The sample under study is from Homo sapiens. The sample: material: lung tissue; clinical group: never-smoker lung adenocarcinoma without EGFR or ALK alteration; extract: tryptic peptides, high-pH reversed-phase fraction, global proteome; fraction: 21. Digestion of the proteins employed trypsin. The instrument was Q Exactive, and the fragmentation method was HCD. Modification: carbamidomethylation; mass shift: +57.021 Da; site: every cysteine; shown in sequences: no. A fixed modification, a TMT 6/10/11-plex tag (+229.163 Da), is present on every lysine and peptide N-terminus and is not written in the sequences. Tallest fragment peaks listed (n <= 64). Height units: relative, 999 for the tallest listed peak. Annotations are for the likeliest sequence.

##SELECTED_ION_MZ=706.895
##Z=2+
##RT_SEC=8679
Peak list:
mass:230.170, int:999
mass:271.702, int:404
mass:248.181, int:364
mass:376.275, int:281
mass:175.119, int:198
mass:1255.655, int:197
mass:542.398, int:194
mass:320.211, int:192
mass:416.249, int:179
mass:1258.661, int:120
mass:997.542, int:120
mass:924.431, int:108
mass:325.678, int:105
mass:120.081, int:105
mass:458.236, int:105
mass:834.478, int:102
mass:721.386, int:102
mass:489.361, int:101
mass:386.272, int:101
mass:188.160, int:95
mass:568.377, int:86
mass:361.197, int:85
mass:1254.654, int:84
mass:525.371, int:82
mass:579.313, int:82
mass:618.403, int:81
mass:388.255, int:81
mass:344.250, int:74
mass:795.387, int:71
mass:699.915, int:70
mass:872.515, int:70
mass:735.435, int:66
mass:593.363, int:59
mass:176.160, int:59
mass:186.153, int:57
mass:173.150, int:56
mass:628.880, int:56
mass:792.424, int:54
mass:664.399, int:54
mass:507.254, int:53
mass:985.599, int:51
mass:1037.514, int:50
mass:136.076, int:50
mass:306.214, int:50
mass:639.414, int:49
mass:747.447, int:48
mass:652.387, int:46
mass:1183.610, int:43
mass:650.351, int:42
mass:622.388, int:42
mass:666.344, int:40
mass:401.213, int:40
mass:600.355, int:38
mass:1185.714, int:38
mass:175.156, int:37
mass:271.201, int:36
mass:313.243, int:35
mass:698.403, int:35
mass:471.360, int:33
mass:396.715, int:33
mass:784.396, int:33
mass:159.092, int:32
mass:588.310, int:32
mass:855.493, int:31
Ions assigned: y1 +K (376.275); y2 +L (489.361); y3 +E (618.403); y4 +E (747.447); y5 +S (834.478); y6 +Y (997.542); b1 +W (416.249); b2 +Y (579.313); b3 +S (666.344); b4 +E (795.387); b5 +E (924.431); b6 +L (1037.514); a1 (388.255); imm(Y) (136.076); imm(W) (159.092); tag ion (230.170)
ID: WYSEELK (firm, 99%)
Chemical formula: C61[13C]8H103N11[15N]2O18
Intensity explained: 37%
Bonds covered: 6 of 6
Protein match: Early endosome antigen 1 (EEA1, Q15075)
Location: 104-110
Observed mass: 1411.775 Da